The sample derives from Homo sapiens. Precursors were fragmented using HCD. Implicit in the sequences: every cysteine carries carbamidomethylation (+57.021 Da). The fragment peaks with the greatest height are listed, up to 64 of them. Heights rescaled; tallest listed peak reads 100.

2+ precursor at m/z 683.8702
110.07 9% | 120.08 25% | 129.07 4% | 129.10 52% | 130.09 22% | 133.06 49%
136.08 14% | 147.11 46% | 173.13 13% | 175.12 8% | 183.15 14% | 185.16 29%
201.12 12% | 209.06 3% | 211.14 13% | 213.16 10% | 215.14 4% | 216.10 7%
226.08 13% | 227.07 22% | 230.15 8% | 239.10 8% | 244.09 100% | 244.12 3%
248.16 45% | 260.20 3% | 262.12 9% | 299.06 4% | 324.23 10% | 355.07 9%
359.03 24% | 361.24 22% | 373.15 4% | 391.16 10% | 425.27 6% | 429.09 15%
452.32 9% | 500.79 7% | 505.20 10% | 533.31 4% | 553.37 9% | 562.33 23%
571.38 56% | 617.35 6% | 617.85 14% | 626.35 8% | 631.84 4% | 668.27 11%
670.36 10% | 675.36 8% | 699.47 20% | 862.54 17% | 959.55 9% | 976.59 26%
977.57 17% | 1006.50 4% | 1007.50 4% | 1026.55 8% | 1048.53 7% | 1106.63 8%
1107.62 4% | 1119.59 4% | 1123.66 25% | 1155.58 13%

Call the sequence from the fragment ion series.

Neutral precursor mass: 1365.726 Da, from m/z 683.8702 at charge 2+.

Take water plus a proton (19.018) as the start and read the y series from the C-terminus:
y1 147.11: +128.09 = K
y2 248.16: +101.05 = T
y3 361.24: +113.08 = L/I
y5 571.38: +210.14 = maybe L/I + P; order not shown
y6 699.47: +128.09 = K
y7 862.54: +163.07 = Y
y8 976.59: +114.05 = N
y9 1123.66: +147.07 = F
Last y ion to whole peptide (MH+): 243.07 = maybe D + Q, or E + N; order not shown

For the b series, read from the N-terminus and start from a proton (1.007):
b2 244.09: +243.08 = maybe D + Q, or E + N, or G + W; order not shown
b3 391.16: +147.07 = F
b4 505.20: +114.04 = N
b5 668.27: +163.07 = Y
b ion 1006.50: +338.23 = an unassigned stretch
b ion 1119.59: +113.09 = L/I
Last b -> MH+ - H2O (whole peptide): 229.13 = maybe K + T; order not shown

Putting the steps together: [243.08]FNYK[210.14]LTK. This is not a full sequence. Each L may be isoleucine.

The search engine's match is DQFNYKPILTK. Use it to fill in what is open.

DQ accounts for the 243.08 gap (calc. 243.086).
PI accounts for the 210.14 gap (calc. 210.137).
Total: 1365.729 Da calculated, 1365.726 Da from the precursor.

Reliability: confident, 99%
Fragment matches:
244.09 b2
571.38 y5
129.10 y1-H2O
147.11 y1
248.16 y2
976.59 y8
120.08 imm(F)
1123.66 y9
562.33 y9(2+)
361.24 y3
130.09 y1-NH3
227.07 b2-NH3
699.47 y6
862.54 y7
136.08 imm(Y)
183.15 int PI-CO
617.85 y10-NH3(2+)
211.14 int PI
226.08 b2-H2O
668.27 b5
505.20 b4
391.16 b3
324.23 int PIL
262.12 int FN
553.37 y5-H2O
959.55 y8-NH3
452.32 int KPIL
675.36 prec-NH3(2+)
230.15 y2-H2O
1106.63 y9-NH3
626.35 y10(2+)
216.10 a2
617.35 y10-H2O(2+)
425.27 int PILT
1119.59 b9
1007.50 b8 isotope
1006.50 b8
373.15 b3-H2O
215.14 int LT